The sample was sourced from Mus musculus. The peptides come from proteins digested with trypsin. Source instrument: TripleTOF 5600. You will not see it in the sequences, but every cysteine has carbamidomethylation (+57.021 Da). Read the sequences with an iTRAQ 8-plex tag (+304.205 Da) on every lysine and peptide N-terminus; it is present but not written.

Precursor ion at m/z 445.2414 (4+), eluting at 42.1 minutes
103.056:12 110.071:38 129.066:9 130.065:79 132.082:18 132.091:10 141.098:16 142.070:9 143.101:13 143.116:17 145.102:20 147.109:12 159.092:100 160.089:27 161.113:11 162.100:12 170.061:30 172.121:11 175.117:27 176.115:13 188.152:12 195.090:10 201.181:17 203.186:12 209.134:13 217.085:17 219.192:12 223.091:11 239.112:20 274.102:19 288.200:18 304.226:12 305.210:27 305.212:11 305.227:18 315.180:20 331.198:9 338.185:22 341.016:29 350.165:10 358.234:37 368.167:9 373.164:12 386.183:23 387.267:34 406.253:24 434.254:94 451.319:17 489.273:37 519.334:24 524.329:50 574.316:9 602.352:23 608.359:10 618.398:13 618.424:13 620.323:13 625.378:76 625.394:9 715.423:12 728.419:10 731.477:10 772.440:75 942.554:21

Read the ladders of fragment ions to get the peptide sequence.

The precursor at m/z 445.2414, charge 4+, has a neutral mass of 1776.936 Da.

y series from the C-terminal end, starting value H2O + H+ (19.018):
y1 175.117: +156.099 = R
y2 288.200: +113.083 = L/I
y3 387.267: +99.067 = V
y4 524.329: +137.062 = H
y5 625.378: +101.049 = T
y6 772.440: +147.062 = F
y8 942.554: +170.114 = a gap that could be A + V, or G + L/I
Taking the last y ion from MH+ leaves 835.39 = unidentified residues

Stepping through the b ions from the N-terminus, beginning from a proton (1.007):
b1 434.254: +433.247 = E with the terminal +304.21
b2 620.323: +186.069 = W

Given the precursor mass, the b ion at 620.323 and the y ion at 942.554 break bonds that are 216.07 apart: a gap that could be D + T, or E + S

Combined: EW<216.07><170.114>FTHVLR. These steps give only the mass of each gap. Mass does not tell L from I, so L stands for either.

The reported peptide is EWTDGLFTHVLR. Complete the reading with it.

TD weighs 216.075, for the gap of 216.07.
GL weighs 170.106, for the gap of 170.114.
Total: 1776.947 Da calculated, 1776.936 Da from the precursor.

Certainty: firm, 99%
Interpreted peaks:
110.071 immonium H
159.092 immonium W
175.117 y1
209.134 y5(3+)
239.112 internal TH
274.102 internal TDG
288.200 y2
305.210 tag ion
368.167 internal FTH-H2O
386.183 internal FTH
387.267 y3
406.253 a1
434.254 b1
524.329 y4
608.359 y5-NH3
620.323 b2
625.378 y5
772.440 y6
942.554 y8